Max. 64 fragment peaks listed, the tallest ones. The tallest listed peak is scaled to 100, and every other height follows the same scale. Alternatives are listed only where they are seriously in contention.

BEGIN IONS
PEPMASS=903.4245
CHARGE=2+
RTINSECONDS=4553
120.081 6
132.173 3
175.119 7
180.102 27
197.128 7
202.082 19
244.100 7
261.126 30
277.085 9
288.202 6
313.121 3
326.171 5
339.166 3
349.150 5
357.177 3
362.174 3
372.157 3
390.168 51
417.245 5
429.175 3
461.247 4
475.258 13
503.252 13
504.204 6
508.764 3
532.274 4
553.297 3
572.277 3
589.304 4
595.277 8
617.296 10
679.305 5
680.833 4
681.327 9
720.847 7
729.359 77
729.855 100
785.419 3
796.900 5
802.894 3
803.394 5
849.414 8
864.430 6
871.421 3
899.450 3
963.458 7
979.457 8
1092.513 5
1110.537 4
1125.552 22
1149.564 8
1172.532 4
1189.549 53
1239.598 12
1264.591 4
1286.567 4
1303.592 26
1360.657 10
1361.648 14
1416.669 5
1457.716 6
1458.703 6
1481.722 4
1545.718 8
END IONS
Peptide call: IM[+15.9949]EINPENGIM[+15.9949]DELR [99%]
Modified residues: oxidation on M2 and oxidation on M11
Precursor error: +0.5 ppm
Bond coverage: 11 of 14
Precursor neutral mass: 1804.834 Da
Order not shown by the fragments: I1-M2, P6-E7, G9-I10
Peak annotations: y1 = 175.119, y2 = 288.202, y3 = 417.245, y4 = 532.274, y5 = 679.305, y7 = 849.414, y8 = 963.458, y10 = 1189.549, y10++ = 595.277, y11 = 1303.592, y12 = 1416.669, y13 = 1545.718, b2 = 261.126, b3 = 390.168, b4 = 503.252, b5 = 617.296, y7-CH4SO = 785.419, y8-CH4SO = 899.450, y10-CH4SO = 1125.552, y10-NH3 = 1172.532, y11-CH4SO = 1239.598, y11-NH3 = 1286.567, y13-CH4SO = 1481.722, b2-CH4SO = 197.128, b3-CH4SO = 326.171, b3-H2O = 372.157, b5-CH4SO = 553.297, a3 = 362.174, a4 = 475.258, a5 = 589.304, precursor-CH4SO++ = 871.421, internal EIN-H2O = 339.166, internal EIN = 357.177

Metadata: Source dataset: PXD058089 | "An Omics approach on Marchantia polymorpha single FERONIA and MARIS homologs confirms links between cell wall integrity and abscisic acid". The specimen is from Marchantia polymorpha. Experimental condition: run type: fraction series; material: thallus with rhizoids; pooled conditions: Tak-1, Tak-2, Mpfer-1, Mpmri-1; extract: strong cation exchange fractionation; fraction: SCX fraction 5. Digested with trypsin. The instrument was Q Exactive Plus, and the fragmentation method was HCD.